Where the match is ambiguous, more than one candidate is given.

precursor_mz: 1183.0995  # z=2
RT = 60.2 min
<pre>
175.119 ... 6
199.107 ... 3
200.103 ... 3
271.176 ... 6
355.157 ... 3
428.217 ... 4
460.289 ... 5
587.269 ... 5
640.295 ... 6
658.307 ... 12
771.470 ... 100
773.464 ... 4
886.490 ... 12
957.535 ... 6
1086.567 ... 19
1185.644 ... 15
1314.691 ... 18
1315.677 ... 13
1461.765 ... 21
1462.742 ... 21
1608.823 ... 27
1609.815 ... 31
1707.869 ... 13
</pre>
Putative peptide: AAGVETEVFFEVEADPTLSVVR (high)
Calculated monoisotopic mass: 2364.1849 Da
Intensity explained: 85%
Backbone bonds with an ion: 13 of 21
Observed mass: 2364.184 Da
Order not shown by the fragments: A1-G3, V4-E5, T6-E7, P16-L18, S19-V21
Explained peaks:
175.12: y1+ +R
460.29: y4+ +SVV
771.47: y7+ +PTL
886.49: y8+ +D
957.54: y9+ +A
1086.57: y10+ +E
1185.64: y11+ +V
1314.69: y12+ +E
1461.77: y13+ +F
1608.82: y14+ +F
1707.87: y15+ +V
200.10: b3+ +AAG
428.22: b5+ +VE
658.31: b7+ +TE
640.30: b7-H2O+
199.11: int(PT)
1609.82: y14+ M+1

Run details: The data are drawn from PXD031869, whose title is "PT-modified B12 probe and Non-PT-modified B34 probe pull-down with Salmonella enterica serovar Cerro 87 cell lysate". Organism: Salmonella enterica subsp. enterica serovar Cerro. Sample conditions: strain: Cerro 87; material: cell lysate pull-down; medium: LB; treatment: PT-modified DNA probe B12 pull-down. The enzyme used for digestion was trypsin. Recorded on Q Exactive.